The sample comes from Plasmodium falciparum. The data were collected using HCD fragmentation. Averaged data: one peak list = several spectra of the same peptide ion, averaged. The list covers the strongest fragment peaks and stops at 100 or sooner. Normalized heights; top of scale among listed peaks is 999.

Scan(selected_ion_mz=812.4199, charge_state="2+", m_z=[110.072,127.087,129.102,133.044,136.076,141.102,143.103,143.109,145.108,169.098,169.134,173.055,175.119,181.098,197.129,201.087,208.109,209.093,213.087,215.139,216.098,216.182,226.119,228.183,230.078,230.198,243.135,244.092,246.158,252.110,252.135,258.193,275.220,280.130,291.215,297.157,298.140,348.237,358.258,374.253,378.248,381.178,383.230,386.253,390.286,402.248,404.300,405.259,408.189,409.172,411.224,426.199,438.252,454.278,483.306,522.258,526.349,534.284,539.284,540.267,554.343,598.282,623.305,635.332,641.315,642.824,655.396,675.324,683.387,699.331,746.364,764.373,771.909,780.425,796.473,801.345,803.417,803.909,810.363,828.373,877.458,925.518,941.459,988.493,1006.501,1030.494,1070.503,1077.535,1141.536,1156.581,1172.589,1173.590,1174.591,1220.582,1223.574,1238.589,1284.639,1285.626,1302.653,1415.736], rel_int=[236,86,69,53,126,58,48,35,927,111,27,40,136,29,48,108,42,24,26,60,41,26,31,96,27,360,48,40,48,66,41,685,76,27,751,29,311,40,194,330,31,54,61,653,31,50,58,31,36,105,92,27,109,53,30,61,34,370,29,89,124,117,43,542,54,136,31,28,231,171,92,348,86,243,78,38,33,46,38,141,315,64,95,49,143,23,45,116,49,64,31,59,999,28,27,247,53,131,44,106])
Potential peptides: {"(+144.10)-LQPAEIETC(+57.02)M(+15.99)K(+144.10)": "99%"}
Elemental formula: C63[13C]6H118N16[15N]2O22S2
Theoretical neutral mass: 1622.8252 Da
Share of listed intensity explained: 73%
Order not fixed by the main ion series: none
Interpreted peaks:
133.044,Imm-C(cam)
145.108,cleaved tag
230.198,a1
258.193,b1
280.130,int. PAE-18
291.215,y1
297.157,int. QPA
298.140,int. PAE
358.258,a2
374.253,y2-64
386.253,b2
411.224,int. PAEI
426.199,int. QPAE
438.252,y2
483.306,b3
526.349,a4
534.284,y3-64
540.267,int. PAEIE
554.343,b4
598.282,y3
635.332,y4-64
641.315,int. PAEIET
655.396,a5
683.387,b5
699.331,y4
764.373,y5-64
780.425,prec-64^2+
796.473,b6
803.417,prec-18^2+
803.909,prec-17^2+
810.363,y5-18
828.373,y5
877.458,y6-64
925.518,b7
941.459,y6
1006.501,y7-64
1070.503,y7
1077.535,y8-64
1141.536,y8
1174.591,y9-64
1220.582,y9-18
1238.589,y9
1302.653,y10-64